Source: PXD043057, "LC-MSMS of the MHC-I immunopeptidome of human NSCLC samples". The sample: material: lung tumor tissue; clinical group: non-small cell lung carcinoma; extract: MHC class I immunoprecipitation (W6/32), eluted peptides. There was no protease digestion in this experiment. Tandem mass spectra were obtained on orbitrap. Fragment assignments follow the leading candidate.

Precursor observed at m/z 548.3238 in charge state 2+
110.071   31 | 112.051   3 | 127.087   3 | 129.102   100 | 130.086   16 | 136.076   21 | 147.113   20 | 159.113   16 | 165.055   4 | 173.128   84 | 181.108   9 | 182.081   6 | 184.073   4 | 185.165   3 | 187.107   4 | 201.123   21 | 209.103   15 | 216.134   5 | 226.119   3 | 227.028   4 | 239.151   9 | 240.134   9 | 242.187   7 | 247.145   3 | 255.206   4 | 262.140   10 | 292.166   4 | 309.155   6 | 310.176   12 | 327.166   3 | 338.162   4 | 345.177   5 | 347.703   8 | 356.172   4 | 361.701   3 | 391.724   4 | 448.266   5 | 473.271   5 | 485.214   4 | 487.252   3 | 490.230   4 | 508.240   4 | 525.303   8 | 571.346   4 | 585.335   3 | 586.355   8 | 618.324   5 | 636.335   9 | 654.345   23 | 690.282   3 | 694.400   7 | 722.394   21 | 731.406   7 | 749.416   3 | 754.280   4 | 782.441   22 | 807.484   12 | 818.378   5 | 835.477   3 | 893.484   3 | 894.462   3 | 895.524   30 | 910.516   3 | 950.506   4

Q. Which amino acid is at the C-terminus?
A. That is lysine (K).

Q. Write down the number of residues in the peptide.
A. Number of residues: 9.

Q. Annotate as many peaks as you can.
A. {"147.11": "y1 +K", "310.18": "y2 +Y", "525.30": "y4 +SK", "654.35": "y5 +E", "782.44": "y6 +K", "391.72": "y6++", "895.52": "y7 +L", "448.27": "y7++", "201.12": "b2 +SI", "571.35": "b5 +LKE", "129.10": "y1-H2O", "130.09": "y1-NH3", "292.17": "y2-H2O", "636.34": "y5-H2O", "173.13": "a2", "216.13": "int SK", "242.19": "int LK", "327.17": "int KES-H2O", "345.18": "int KES", "473.27": "int KESK", "508.24": "int ESKY", "136.08": "immonium Y"}

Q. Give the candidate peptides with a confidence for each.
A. SILKESKYK
Est. probability: 99%
Further peaks fit a co-eluting peptide: SVLREHIDK, 2+, precursor 548.81. Ions: b2 187.11, y2 262.14, b5 585.34, b6 722.39, b7 835.48, y7 910.52, b8 950.51